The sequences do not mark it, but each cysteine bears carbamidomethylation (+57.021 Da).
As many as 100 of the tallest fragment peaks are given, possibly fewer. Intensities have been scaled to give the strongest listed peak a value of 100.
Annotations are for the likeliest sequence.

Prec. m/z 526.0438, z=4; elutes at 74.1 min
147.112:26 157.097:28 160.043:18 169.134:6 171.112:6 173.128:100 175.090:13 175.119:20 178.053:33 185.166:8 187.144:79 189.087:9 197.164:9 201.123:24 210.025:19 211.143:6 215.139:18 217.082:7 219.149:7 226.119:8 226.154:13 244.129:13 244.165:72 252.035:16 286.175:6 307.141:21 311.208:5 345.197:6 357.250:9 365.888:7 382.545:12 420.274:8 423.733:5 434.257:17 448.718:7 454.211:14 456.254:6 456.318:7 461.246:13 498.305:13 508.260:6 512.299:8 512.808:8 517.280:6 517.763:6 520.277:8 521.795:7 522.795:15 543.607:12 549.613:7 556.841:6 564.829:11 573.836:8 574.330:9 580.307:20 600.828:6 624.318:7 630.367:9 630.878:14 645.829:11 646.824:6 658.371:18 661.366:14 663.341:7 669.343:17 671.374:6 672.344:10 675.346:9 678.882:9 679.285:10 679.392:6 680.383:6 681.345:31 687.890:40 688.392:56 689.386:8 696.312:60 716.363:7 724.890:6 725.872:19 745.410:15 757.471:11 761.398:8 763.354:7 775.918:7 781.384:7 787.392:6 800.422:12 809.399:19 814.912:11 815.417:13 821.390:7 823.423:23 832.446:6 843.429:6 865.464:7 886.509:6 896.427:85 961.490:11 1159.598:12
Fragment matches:
147.112: y_1
226.154: y_2-H2O
244.165: y_2
286.175: y_5²⁺
357.250: y_3
456.254: b_8-NH3²⁺
456.318: y_4
512.299: b_9-H2O²⁺
521.795: prec-NH3⁴⁺
658.371: y_6
671.374: y_13-NH3²⁺
678.882: b_12²⁺
745.410: y_7
800.422: b_7
814.912: b_15-NH3²⁺
815.417: b_15-NH3²⁺+i
823.423: b_15²⁺
961.490: y_9
Peptide call: KIETRDGKLVSESSDVLPK (99%)
Molecular formula: C90H157N25O32 | Calculated mass: 2100.1426 Da | Precursor error: +1.6 ppm | Explained intensity: 18% | Protein: Keratin, type II cytoskeletal 8 (KRT8, P05787) | Species: Homo sapiens | Neutral mass: 2100.146 Da | Order not shown by the fragments: K1-G7, K8-V10, S11-E12

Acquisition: Organisms in this study: Homo sapiens and Mus musculus. Enzyme used for proteolysis: trypsin. Data were collected on Q Exactive.